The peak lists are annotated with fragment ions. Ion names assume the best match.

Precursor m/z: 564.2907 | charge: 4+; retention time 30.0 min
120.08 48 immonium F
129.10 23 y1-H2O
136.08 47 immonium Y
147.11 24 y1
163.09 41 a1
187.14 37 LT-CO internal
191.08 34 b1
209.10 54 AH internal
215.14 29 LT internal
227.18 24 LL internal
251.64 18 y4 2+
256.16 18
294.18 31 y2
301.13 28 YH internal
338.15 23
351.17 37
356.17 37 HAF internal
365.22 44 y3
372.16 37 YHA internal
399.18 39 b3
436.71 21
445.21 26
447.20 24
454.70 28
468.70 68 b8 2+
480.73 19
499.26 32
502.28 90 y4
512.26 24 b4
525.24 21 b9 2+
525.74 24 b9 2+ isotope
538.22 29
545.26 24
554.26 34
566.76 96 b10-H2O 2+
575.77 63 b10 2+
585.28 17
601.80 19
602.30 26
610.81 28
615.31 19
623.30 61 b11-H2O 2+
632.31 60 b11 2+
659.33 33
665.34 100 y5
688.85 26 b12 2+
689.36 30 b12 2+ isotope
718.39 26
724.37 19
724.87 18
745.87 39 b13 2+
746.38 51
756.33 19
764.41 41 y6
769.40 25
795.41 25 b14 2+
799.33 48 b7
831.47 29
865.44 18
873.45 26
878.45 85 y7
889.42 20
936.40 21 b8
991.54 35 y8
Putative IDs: {"[+43.0058]-FAHIDGDHLTLLNVYHAFK": "high"}
Modified residues: carbamylation on the N-terminus
Formula: C105H152N28O28
Calculated mass: 2253.1331 Da
Mass error: +0.3 ppm
Backbone bonds with an ion: 15 of 18
Species: Homo sapiens
Order not fixed by the main ion series: A2-H3, D5-D7

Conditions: Species: Homo sapiens. Recorded for this sample: run type: fraction series; strain: HEK293; material: cells; fraction: 11. Enzyme used for proteolysis: trypsin. Tandem mass spectra were obtained by HCD.